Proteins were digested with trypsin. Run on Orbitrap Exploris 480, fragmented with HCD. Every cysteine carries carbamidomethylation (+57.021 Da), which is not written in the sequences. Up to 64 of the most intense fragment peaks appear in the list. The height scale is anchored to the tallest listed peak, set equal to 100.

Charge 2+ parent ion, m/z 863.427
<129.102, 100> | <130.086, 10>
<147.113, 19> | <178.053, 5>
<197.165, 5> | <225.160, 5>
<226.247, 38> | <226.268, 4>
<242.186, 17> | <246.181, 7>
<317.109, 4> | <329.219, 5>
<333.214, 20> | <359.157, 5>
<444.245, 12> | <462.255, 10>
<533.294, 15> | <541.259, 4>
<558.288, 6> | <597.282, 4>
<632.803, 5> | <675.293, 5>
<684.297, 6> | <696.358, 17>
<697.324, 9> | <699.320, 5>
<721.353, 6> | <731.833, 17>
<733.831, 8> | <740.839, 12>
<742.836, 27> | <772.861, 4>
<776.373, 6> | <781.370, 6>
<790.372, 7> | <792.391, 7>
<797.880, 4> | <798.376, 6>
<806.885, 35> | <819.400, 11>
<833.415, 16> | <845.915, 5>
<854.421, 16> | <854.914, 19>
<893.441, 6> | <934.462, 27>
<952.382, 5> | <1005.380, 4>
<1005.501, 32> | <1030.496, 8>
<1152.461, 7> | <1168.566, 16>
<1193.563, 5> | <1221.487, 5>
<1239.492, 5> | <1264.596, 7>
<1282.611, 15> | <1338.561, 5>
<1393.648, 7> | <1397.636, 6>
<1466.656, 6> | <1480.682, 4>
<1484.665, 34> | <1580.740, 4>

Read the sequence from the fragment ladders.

The neutral mass of the precursor (m/z 863.427, 2+) is 1724.839 Da.

y series read C-terminus first; origin at water plus a proton (19.018):
y1 147.113: +128.095 = K
y2 246.181: +99.068 = V
y3 333.214: +87.033 = S
y4 462.255: +129.041 = E
y5 533.294: +71.039 = A
y6 696.358: +163.064 = Y
y7 833.415: +137.057 = H
y8 934.462: +101.047 = T
y9 1005.501: +71.039 = A
y10 1168.566: +163.065 = Y
y11 1282.611: +114.045 = N
y12 1397.636: +115.025 = a gap consistent with D
y13 1484.665: +87.029 = S
What is left from the last y ion to MH+: 241.18 = a gap consistent with K + L/I

Start at 1.007 (a proton) and follow the b series from the N-terminus:
b2 242.186: +241.179 = a gap consistent with K + L/I
b3 329.219: +87.033 = S
b4 444.245: +115.026 = a gap consistent with D
b5 558.288: +114.043 = N
b6 721.353: +163.065 = Y
b7 792.391: +71.038 = A
b8 893.441: +101.050 = T
b9 1030.496: +137.055 = H
b10 1193.563: +163.067 = Y
b11 1264.596: +71.033 = A
b12 1393.648: +129.052 = E
b13 1480.682: +87.034 = S
Remainder from the last b ion to MH+ minus water: 227.15 = a gap consistent with A + R, or K + V

Reading, N- to C-terminus: [241.179 Da]S[115.026 Da]NYATHYAESVK (unresolved stretches are given as masses).

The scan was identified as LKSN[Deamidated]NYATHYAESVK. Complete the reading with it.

LK weighs 241.179, for the gap of 241.179.
N[Deamidated] weighs 115.027, for the gap of 115.026.
The whole peptide comes to 1724.837 Da, against 1724.839 measured.

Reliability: highly likely
Labelled peaks: y1-H2O+ = 129.102, y1-NH3+ = 130.086, y1+ = 147.113, b2-NH3+ = 225.160, b2+ = 242.186, y2+ = 246.181, SN[Deamidated]N internal = 317.109, b3+ = 329.219, y3+ = 333.214, b4+ = 444.245, y4+ = 462.255, y5+ = 533.294, b5-NH3+ = 541.259, b5+ = 558.288, b10++ = 597.282, b11++ = 632.803, y6+ = 696.358, b12++ = 697.324, y12++ = 699.320, b6+ = 721.353, b13-H2O++ = 731.833, y13-H2O++ = 733.831, b13++ = 740.839, y13++ = 742.836, b14-H2O++ = 781.370, b14++ = 790.372, b7+ = 792.391, y14-H2O++ = 797.880, y14-NH3++ = 798.376, y14++ = 806.885, y7+ = 833.415, prec-H2O++ = 854.421, prec-NH3++ = 854.914, b8+ = 893.441, y8+ = 934.462, y9+ = 1005.501, b9+ = 1030.496, y10+ = 1168.566, b10+ = 1193.563, b11+ = 1264.596, y11+ = 1282.611, b12+ = 1393.648, y12+ = 1397.636, y13-H2O+ = 1466.656, b13+ = 1480.682, y13+ = 1484.665